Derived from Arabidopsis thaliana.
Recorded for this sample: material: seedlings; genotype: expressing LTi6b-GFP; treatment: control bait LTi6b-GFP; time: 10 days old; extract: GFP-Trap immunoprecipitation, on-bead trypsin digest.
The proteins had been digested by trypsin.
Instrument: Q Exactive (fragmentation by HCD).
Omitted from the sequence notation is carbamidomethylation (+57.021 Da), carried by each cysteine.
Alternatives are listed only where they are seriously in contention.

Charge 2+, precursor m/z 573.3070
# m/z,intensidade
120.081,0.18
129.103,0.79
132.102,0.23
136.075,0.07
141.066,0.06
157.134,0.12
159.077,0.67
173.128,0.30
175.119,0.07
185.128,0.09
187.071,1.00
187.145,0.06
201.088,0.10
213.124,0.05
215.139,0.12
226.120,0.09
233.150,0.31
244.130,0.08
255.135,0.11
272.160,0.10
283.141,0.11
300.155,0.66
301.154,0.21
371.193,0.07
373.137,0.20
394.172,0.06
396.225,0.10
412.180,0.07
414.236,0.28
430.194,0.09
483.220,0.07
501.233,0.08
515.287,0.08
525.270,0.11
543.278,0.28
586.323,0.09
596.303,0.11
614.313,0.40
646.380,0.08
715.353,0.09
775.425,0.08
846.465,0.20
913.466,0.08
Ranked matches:
1. DALAEGDKITL (prob. 99%)
PTMs: none | Elemental formula: C49H84N12O19 | Theoretical neutral mass: 1144.5976 Da | Error: +1.6 ppm | Bond coverage: 6 of 10 | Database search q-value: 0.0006 | Measured neutral mass: 1144.599 Da | Order taken from the database: D1-A2, G6-I9
Fragment assignments: 132.102 [y1 +L], 233.150 [y2 +T], 646.380 [y6], 775.425 [y7 +E], 846.465 [y8 +A], 187.071 [b2 +DA], 300.155 [b3 +L], 371.193 [b4 +A], 913.466 [b9], 215.139 [y2-H2O], 159.077 [a2], 272.160 [a3], 157.134 [internal AL-CO], 185.128 [internal AL], 201.088 [internal AE], 244.130 [internal DK], 301.154 [internal GDK], 373.137 [internal AEGD], 414.236 [internal GDKI], 430.194 [internal EGDK]